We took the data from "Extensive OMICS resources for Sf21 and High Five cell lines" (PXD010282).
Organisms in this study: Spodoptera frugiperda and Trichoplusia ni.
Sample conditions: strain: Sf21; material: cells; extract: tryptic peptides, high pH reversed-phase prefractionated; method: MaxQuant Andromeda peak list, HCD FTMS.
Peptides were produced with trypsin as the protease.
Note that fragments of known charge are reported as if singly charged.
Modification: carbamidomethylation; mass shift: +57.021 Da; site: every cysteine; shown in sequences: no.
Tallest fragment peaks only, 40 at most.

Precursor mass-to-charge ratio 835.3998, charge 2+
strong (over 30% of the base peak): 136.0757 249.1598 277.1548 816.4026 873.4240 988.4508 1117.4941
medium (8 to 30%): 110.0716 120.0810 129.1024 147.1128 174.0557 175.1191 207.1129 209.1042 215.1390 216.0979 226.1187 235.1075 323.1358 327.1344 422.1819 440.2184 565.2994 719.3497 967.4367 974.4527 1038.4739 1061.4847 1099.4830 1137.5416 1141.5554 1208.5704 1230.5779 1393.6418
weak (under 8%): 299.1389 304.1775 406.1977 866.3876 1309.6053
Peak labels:
ion	m/z
y(1)	175.1191
y(3)	422.1819
y(6)	719.3497
y(7)	816.4026
y(8)	873.4240
y(9)	988.4508
y(10)	1117.4941
y(11)	1230.5779
y(12)	1393.6418
b(2)	277.1548
b(3)	440.2184
y(10)-H2O	1099.4830
a(2)	249.1598
int YY-CO	299.1389
int YY	327.1344
int YLE	406.1977
imm. Y	136.0757
Interpretation: LYYLEDGPPSLSCR
ID confidence: 0.99
Modified residues: only the fixed ones; Theoretical neutral mass: 1668.7818 Da; Precursor mass error: +2.0 ppm; Matched intensity: 68%; Bonds covered: 9 of 13; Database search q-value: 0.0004; Measured neutral mass: 1668.785 Da; Order not fixed by the main ion series: L1-Y2, P9-L11, S12-C13